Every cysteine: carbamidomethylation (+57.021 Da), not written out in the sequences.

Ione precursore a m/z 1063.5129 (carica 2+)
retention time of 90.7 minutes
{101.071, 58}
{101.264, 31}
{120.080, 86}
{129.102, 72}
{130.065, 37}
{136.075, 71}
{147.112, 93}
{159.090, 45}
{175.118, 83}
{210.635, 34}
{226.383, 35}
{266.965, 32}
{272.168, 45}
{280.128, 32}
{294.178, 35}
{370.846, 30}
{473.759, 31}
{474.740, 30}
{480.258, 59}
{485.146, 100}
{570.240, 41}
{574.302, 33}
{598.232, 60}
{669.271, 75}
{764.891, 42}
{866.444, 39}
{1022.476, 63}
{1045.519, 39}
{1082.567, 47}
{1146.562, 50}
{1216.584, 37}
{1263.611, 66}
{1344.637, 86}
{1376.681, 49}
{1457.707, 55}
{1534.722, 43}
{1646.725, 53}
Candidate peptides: {"(pyro)-QEEDIAIQNHVLSADWFK": "90%"}
Mods: cyclisation to pyroglutamate on the N-terminus
Chemical formula: C96H140N24O31
Error: -0.2 ppm
Explained intensity: 51%
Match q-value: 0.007
Taxon: Marchantia polymorpha
Precursor neutral mass: 2125.011 Da
Peaks accounted for: imm. Q (101.07); imm. F (120.08); y1-18 (129.10); y1 (147.11); imm. W (159.09); y2 (294.18); y3 (480.26); b4 (485.15); a5 (570.24); b5 (598.23); b6 (669.27); y13(2+) (764.89); y7 (866.44); y10 (1216.58); y11 (1344.64); b15 (1646.73)

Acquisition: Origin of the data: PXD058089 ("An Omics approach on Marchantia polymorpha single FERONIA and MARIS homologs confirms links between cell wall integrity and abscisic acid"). The sample under study is from Marchantia polymorpha. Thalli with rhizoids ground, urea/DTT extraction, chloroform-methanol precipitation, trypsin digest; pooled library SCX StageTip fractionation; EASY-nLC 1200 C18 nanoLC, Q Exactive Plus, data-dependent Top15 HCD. Sample details: run type: fraction series; material: thallus with rhizoids; pooled conditions: Tak-1, Tak-2, Mpfer-1, Mpmri-1; extract: strong cation exchange fractionation; fraction: SCX fraction 6. Enzyme used for proteolysis: trypsin. Acquisition: HCD on Q Exactive Plus.